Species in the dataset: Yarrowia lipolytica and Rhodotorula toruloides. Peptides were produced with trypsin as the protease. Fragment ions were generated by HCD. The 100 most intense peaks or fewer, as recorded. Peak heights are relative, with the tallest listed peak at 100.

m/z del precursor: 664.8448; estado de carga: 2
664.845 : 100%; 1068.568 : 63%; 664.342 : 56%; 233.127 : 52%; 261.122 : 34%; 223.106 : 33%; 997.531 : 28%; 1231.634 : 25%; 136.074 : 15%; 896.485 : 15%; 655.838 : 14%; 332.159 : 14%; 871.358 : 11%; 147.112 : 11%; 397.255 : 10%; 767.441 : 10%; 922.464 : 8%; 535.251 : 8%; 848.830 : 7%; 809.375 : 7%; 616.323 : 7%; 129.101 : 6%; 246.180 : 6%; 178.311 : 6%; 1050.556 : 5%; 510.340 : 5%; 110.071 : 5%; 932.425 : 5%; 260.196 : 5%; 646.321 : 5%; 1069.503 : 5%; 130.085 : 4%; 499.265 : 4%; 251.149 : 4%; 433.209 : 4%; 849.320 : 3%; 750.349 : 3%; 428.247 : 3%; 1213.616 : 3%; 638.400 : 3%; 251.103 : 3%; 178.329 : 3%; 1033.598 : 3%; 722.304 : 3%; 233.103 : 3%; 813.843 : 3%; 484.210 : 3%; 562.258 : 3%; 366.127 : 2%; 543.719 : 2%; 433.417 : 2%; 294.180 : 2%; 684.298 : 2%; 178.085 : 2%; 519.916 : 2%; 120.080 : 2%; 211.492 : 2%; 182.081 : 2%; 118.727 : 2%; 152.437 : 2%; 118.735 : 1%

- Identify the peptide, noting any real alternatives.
  #1 PYATEEQLHLK, 0.99

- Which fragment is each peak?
  664.85  precursor²⁺
1068.57  y9
233.13  a2
261.12  b2
997.53  y8
1231.63  y10
136.07  immonium Y
896.49  y7
655.84  precursor-H2O²⁺
332.16  b3
147.11  y1
397.26  y3
767.44  y6
535.25  b9²⁺
616.32  y10²⁺
129.10  y1-H2O
1050.56  y9-H2O
510.34  y4
110.07  immonium H
932.43  b8
260.20  y2
1069.50  b9
130.09  y1-NH3
499.27  y8²⁺
251.15  LH internal
433.21  b4
1213.62  y10-H2O
638.40  y5
562.26  b5

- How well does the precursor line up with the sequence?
  The calculated m/z comes out at 664.8459, for an error of -1.6 ppm.

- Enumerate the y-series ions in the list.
  y1, y2, y3, y4, y5, y6, y7, y8, y9 and y10.